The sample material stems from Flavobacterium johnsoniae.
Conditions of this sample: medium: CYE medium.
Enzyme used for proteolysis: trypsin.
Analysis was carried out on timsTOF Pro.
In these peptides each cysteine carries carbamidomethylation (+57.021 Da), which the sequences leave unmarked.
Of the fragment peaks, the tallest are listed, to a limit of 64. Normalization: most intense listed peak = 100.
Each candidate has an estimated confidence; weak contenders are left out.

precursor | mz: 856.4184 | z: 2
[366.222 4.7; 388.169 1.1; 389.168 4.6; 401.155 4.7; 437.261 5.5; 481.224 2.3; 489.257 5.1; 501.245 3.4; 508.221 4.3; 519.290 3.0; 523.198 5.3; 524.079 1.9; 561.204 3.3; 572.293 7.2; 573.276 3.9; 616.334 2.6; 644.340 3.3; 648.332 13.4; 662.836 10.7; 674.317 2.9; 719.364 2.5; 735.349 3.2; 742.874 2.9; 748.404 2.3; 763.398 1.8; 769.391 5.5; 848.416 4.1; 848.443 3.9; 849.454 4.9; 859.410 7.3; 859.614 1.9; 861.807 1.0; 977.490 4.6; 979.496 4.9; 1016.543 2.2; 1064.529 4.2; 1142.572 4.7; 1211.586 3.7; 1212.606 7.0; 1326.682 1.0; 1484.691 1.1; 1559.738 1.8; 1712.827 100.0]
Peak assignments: y4 (519.290) | y5 +E (648.332) | y7 +TV (848.443) | y8 +E (977.490) | y8++ (489.257) | y10 +AY (1211.586) | y11++ +L (662.836) | y12 +C (1484.691) | b4 (388.169) | b5 +L (501.245) | b6 +A (572.293) | b7 +Y (735.349) | b10 +ETV (1064.529) | CLAY internal (508.221)
Peptide call: GAVCLAYETVEKTDR - 99%
Formula: C72H118N20O26S; Error: -1.4 ppm; Share of listed intensity explained: 26%; Backbone bonds with an ion: 8 of 14; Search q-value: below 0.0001; Stretches of unproven order: G1-V3, T9-V10, K12-R15